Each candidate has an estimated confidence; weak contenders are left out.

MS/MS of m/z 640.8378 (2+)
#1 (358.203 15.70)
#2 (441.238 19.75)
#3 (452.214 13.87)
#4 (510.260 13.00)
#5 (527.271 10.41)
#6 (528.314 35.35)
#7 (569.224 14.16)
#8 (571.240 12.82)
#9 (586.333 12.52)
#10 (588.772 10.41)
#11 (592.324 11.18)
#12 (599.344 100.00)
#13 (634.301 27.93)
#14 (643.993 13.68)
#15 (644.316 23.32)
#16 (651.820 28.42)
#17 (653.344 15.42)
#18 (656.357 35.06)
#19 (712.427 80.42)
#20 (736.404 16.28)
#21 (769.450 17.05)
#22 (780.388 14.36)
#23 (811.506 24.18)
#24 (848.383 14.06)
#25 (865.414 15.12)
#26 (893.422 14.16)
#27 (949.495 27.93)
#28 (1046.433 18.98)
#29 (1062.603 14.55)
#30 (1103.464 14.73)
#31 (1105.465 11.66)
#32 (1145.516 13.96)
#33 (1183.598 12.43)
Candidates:
1. PPDC[Carbamidomethyl]VIAGLNPK | near certain, 99%
Theoretical neutral mass: 1279.6595 Da; Precursor error: +1.2 ppm; Backbone bonds with an ion: 5 of 11; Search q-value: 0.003; From protein: Elicitin (P43SY_003511, A0AAD5LSZ2); Residues: 85-96; Specificity: one end was not made by the enzyme
Labelled peaks:
358.203,y(3)
528.314,y(5)
599.344,y(6)
712.427,y(7)
1183.598,y(11)
569.224,b(5)

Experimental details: Species sampled: Pythium sp. PV So7. Experimental condition: strain: Pi-S; material: cell-free culture filtrate; medium: Sabouraud dextrose broth; time: 7 days; treatment: 37 °C (body temperature). Protease for the digest: trypsin. Measured on Bruker Daltonics micrOTOF series.